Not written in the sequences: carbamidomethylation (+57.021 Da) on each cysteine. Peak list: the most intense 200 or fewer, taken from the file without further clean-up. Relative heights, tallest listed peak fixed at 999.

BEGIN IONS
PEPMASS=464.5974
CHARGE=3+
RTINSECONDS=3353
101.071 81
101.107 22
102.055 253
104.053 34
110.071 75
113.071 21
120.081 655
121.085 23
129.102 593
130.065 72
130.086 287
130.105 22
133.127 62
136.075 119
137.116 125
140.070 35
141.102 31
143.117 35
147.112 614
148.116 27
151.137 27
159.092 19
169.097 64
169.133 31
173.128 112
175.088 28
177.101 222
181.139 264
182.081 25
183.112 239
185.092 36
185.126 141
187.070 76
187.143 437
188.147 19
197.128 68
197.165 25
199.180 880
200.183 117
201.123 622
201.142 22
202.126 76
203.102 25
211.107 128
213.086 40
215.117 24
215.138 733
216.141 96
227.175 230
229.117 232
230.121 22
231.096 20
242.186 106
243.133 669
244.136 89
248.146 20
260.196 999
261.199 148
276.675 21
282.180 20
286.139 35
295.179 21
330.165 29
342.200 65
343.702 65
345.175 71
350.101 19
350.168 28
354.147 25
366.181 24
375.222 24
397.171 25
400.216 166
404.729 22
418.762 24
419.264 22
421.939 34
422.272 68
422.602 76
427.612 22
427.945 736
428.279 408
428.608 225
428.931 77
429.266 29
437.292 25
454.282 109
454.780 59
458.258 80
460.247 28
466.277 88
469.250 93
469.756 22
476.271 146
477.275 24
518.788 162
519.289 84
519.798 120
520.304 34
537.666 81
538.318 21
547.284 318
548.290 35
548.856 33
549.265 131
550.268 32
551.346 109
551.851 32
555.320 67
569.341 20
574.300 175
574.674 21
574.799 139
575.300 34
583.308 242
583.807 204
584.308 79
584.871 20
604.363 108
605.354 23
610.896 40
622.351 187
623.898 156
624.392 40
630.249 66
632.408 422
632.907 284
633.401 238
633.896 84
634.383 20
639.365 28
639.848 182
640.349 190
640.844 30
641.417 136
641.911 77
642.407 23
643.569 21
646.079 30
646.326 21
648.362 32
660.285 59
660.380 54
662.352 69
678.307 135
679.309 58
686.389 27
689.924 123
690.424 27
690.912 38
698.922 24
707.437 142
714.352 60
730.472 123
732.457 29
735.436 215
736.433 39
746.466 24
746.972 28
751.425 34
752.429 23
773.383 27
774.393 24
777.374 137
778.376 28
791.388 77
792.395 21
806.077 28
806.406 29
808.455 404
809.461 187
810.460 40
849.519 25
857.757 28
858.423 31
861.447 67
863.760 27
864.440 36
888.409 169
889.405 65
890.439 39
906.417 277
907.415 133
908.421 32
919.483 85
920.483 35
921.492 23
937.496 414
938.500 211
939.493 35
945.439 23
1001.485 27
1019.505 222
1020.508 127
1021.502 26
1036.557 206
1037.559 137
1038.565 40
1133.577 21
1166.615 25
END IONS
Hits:
1. ILEVEGFKTDIK, probability 99%
Chemical formula: C64H106N14O20
Calculated mass: 1390.7708 Da
Bonds covered: 11 of 11
Protein: Coiled-coil domain-containing protein 77 (CCDC77, Q9BR77)
Taxon: Homo sapiens
Order taken from the database: none
Assignments: immonium K at 101.107, immonium E at 102.055, immonium F at 120.081, immonium F M+1 at 121.085, y1-H2O at 129.102, y1-NH3 at 130.086, y1-H2O M+1 at 130.105, y1 at 147.112, y1 M+1 at 148.116, a2 at 199.180, a2 M+1 at 200.183, b2 at 227.175, y2-H2O at 242.186, y2 at 260.196, y2 M+1 at 261.199, internal VEG at 286.139, internal TDI at 330.165, internal LEV at 342.200, internal KTD at 345.175, y3 at 375.222, y7 2+ at 404.729, y4-H2O at 458.258, y8-H2O 2+ at 460.247, y8 2+ at 469.250, y4 at 476.271, y4 M+1 at 477.275, y9 2+ at 518.788, y9 2+ M+1 at 519.289, y10-H2O 2+ at 574.300, y10-H2O 2+ M+1 at 574.799, y10-H2O 2+ M+2 at 575.300, y10 2+ at 583.308, y10 2+ M+1 at 583.807, y10 2+ M+2 at 584.308, y5 at 604.363, y11 2+ at 639.848, y11 2+ M+1 at 640.349, y6 at 751.425, y6 M+1 at 752.429, y7 at 808.455, y7 M+1 at 809.461, y7 M+2 at 810.460, y8-H2O at 919.483, y8-H2O M+1 at 920.483, y8-H2O M+2 at 921.492, y8 at 937.496, y8 M+1 at 938.500, y9 at 1036.557, y9 M+1 at 1037.559, y9 M+2 at 1038.565

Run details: The sample was obtained from Homo sapiens. The sample: extract: whole proteome; method: triplex SILAC (light/medium/heavy), basic reversed-phase fractionation, Q Exactive; silac mix: light lenalidomide 1 uM, medium lenalidomide 10 uM, heavy DMSO; fraction: 10. The digest was prepared with trypsin. Precursor fragmentation: HCD.